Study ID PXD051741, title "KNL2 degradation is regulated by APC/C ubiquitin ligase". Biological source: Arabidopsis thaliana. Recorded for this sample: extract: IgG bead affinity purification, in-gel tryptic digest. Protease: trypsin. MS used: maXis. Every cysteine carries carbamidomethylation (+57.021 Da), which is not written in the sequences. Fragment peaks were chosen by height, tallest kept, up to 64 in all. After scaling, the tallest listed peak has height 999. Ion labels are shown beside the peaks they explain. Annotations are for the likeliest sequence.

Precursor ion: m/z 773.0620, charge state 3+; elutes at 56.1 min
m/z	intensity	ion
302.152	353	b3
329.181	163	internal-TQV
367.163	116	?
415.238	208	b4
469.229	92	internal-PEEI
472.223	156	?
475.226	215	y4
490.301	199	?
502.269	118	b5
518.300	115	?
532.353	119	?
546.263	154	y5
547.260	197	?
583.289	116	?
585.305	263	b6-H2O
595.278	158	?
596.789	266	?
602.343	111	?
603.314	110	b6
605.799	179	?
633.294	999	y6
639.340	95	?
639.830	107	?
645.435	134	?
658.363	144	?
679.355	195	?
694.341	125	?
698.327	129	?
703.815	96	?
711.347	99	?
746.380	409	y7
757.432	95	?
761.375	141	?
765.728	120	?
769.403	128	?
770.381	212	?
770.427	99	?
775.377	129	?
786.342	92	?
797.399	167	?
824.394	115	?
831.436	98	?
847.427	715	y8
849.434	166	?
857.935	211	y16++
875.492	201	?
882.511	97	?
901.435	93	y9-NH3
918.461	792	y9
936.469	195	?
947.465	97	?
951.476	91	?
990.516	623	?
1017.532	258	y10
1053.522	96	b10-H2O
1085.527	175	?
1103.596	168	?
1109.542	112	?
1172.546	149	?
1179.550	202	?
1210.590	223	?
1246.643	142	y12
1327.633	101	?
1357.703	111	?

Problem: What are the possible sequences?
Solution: AVMISTPEEITQVATISANGER [very high]